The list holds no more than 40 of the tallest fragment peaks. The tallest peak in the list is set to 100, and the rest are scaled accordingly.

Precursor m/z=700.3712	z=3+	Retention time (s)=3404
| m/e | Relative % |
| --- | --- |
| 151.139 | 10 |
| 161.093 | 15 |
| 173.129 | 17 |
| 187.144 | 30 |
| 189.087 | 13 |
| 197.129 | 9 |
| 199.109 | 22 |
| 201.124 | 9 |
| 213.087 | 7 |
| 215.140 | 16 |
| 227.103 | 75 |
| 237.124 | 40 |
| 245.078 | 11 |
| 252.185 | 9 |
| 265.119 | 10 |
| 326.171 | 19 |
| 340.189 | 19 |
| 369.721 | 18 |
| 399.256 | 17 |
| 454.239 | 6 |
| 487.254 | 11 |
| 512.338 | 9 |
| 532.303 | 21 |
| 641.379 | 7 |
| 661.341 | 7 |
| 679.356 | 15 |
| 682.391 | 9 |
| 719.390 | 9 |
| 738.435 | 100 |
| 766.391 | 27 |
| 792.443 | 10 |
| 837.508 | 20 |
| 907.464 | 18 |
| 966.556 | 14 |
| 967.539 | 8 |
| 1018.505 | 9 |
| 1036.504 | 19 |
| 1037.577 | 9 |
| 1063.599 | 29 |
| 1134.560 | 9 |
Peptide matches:
#1 TSEK(+4.03)QTLDEPEVPEIFTK(+4.03) (prob. 99%)
Formula: C92H139[2H]8N21O34 | Calculated mass: 2098.0921 Da | Explained intensity: 79% | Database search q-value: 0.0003 | Source protein: Zinc finger CCHC domain-containing protein 8 (ZCCHC8, Q6NZY4) | Residues: 572-589 | Taxon: Homo sapiens | Measured neutral mass: 2098.092 Da
Fragment ions: y1 = 151.139; a2 = 161.093; internal TL-CO = 187.144; b2 = 189.087; internal VP = 197.129; internal EP-CO = 199.109; internal TL = 215.140; internal EP = 227.103; internal DE = 245.078; y2 = 252.185; internal PEV = 326.171; internal PEI = 340.189; y6++ = 369.721; y3 = 399.256; b8++ = 454.239; internal PEIF = 487.254; y4 = 512.338; y9++ = 532.303; y5 = 641.379; b6-H2O = 661.341; b6 = 679.356; y6 = 738.435; b7 = 792.443; y7 = 837.508; b8 = 907.464; y8 = 966.556; b9-H2O = 1018.505; b9 = 1036.504; y9 = 1063.599

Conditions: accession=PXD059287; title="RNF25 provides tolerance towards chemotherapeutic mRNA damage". The sample was prepared from Homo sapiens. SILAC HAP1 lysates (RIPA, 500 mM NaCl, sonication) pooled 1:1:1, acetone precipitated, trypsin digested; diGly antibody or TiO2 enrichment, SCX fractionation, StageTips; nanoLC C18 55 cm, DDA top15 HCD on Orbitrap. Sample details: strain: HAP1; material: cells; dose: 5 µM; time: 4 hours; extract: diGly (ubiquitin remnant) peptide enrichment. Proteolysis: trypsin. Data were collected with HCD fragmentation on Q Exactive Plus.